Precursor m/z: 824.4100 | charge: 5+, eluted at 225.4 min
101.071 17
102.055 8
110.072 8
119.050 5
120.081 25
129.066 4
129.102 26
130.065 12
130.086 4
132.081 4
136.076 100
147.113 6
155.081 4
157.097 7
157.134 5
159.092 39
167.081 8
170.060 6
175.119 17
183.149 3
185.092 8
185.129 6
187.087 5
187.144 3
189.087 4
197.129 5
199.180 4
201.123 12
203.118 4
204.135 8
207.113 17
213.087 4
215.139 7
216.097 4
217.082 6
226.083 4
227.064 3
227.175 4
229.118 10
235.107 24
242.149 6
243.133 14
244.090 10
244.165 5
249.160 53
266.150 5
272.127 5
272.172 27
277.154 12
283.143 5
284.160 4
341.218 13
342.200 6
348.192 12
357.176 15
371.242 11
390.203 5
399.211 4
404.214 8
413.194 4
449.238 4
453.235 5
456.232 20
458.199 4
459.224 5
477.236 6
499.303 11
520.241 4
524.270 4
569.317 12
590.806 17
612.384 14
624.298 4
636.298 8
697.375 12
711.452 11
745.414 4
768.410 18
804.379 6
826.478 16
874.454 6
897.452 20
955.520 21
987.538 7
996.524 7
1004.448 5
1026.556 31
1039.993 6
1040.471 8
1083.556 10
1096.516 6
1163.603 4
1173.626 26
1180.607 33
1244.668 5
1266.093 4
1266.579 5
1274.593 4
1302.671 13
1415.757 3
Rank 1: YLQDLLAWVEENQHRVDGAEWGVDLPSVEAQLGSHR as its M+1 isotope
Estimated confidence: good
Elemental formula: C182H274N52O58
Matched intensity: 41%
Bond coverage: 12 of 35
Source protein: Plectin (PLEC, Q15149)
Residues: 661-696
Species: Homo sapiens
Neutral mass: 4117.014 Da (M+1 peak)
Order taken from the database: Y1-L2, Q3-D4, L5-L25, S34-H35
Interpreted peaks: 136.076: imm. Y, 249.160: a2, 159.092: imm. W, 1180.607: y11, 456.232: y4, 897.452: y8, 768.410: y7, 175.119: y1, 590.806: y11++, 101.071: imm. Q, 357.176: internal LQD, 277.154: b2, 569.317: y5, 697.375: y6, 1083.556: y10, 102.055: imm. E, 110.072: imm. H, 996.524: y9, 342.200: internal DLL, 266.150: internal PSV-H2O, 520.241: b4, 399.211: y3, 284.160: internal PSV

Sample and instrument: Origin (species): Homo sapiens. The sample: material: peripheral blood mononuclear cells; treatment: inflammatory stimulation plus dexamethasone; extract: nuclear proteins; method: Q Exactive LC-MS/MS. Enzymatic digestion was performed using trypsin. Fragmentation mode: HCD.